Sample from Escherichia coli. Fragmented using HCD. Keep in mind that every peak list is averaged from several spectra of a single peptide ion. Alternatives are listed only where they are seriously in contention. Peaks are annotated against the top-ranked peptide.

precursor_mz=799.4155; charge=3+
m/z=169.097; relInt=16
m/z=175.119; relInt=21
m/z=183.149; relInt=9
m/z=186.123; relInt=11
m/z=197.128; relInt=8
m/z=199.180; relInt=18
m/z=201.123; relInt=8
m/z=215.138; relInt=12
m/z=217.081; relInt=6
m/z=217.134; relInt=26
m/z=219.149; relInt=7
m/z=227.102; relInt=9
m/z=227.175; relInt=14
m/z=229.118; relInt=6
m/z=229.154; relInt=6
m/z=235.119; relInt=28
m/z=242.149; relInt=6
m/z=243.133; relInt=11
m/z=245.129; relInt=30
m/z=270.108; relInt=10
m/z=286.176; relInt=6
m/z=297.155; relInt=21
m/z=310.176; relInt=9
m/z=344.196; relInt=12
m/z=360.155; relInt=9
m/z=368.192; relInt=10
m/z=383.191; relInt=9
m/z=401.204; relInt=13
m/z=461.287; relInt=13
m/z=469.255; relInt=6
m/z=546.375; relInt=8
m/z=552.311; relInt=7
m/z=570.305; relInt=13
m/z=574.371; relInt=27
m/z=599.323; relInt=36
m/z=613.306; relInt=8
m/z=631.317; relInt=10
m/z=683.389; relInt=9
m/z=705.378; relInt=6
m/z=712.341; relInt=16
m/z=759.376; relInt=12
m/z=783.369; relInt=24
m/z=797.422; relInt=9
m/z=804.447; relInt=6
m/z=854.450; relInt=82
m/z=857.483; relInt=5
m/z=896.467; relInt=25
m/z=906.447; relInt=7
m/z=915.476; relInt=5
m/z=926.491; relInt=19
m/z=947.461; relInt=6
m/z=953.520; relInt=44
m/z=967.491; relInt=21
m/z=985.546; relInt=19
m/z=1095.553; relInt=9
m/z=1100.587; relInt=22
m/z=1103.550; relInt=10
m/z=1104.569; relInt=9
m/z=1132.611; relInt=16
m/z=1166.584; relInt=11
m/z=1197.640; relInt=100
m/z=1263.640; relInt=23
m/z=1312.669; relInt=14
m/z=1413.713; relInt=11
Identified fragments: 199.18 a2; 227.18 b2; 297.16 internal PAQ; 310.18 y2; 368.19 internal PAQA; 461.29 b4; 546.38 a5; 552.31 internal PAQALA; 574.37 b5; 631.32 internal PHIPAD; 712.34 y5; 783.37 y6; 857.48 b8; 967.49 y8; 985.55 b9; 1095.55 y9; 1166.58 y10; 1263.64 y11
Candidate: LLPHIPADQF(deam)PAQALAC(cam)ELYK [confident]
Mods: deamidation on F10 and carbamidomethylation on C17; Formula: C111H170N26O31S; Theoretical neutral mass: 2395.2246 Da; Share of listed intensity explained: 26%; Backbone bonds with an ion: 12 of 20